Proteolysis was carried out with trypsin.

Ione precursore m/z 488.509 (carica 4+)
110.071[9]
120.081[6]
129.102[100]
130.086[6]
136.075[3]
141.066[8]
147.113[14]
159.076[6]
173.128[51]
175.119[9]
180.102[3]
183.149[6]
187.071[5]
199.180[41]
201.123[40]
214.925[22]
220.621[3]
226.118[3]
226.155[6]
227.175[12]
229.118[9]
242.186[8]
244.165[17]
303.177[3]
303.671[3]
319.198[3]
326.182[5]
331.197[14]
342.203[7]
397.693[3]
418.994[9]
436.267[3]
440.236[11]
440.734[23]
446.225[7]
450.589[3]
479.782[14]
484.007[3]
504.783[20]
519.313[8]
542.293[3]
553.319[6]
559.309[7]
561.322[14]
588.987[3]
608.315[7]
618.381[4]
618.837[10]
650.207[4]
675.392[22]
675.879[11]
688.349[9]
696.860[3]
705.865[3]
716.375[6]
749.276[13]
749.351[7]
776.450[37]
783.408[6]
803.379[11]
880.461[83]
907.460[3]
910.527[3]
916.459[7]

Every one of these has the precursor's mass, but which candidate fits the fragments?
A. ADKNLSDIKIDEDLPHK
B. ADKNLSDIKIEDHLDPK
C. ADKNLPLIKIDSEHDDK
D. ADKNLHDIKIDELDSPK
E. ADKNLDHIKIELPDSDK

Option D. How many b and y ions match? 4 for A, 6 for B, 4 for C, 14 for D and 8 for E.

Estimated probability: 0.99
Labelled peaks: imm(H) = 110.07 | y1-H2O = 129.10 | y1-NH3 = 130.09 | y1 = 147.11 | a2 = 159.08 | b2 = 187.07 | y2-H2O = 226.16 | y2 = 244.17 | y3 = 331.20 | b7(2+) = 397.69 | y4 = 446.23 | parent-H2O(4+) = 484.01 | b5 = 542.29 | y5 = 559.31 | y15(3+) = 588.99 | y6 = 688.35 | b12(2+) = 696.86 | y7 = 803.38 | b8 = 907.46 | y8 = 916.46